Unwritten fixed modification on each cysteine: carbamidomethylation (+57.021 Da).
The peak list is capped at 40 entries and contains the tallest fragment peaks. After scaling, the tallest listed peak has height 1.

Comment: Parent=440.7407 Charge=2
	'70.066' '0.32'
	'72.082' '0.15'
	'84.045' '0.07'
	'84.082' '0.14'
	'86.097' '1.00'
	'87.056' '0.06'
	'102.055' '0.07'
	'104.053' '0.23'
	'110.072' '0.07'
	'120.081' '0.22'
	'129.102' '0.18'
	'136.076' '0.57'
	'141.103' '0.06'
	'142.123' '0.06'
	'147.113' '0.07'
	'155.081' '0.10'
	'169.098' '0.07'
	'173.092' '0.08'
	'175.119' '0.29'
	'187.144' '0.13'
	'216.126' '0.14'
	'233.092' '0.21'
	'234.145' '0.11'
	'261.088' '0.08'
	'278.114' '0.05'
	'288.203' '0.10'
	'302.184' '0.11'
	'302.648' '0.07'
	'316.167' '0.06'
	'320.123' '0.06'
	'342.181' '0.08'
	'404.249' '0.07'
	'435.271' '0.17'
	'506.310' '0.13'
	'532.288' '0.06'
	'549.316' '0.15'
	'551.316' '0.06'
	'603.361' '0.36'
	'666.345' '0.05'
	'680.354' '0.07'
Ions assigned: y1 at 147.113, y2 at 234.145, y4 at 404.249, y5 at 551.316, y6 at 666.345, y1-H2O at 129.102, a2 at 187.144, int DFG at 320.123, imm K-NH3 at 84.082, imm L/I at 86.097, imm F at 120.081
Suggested sequence: LTDFGLSK
Match confidence: high
PTMs: none
Elemental formula: C40H65N9O13
Mass error: -3.8 ppm
Explained intensity: 34%
Measured neutral mass: 879.467 Da
Order not shown by the fragments: L1-T2, G5-L6

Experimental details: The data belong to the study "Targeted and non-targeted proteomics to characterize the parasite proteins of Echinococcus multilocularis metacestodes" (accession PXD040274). Derived from Echinococcus multilocularis. Protein digestion was performed with trypsin. Precursors were fragmented using HCD.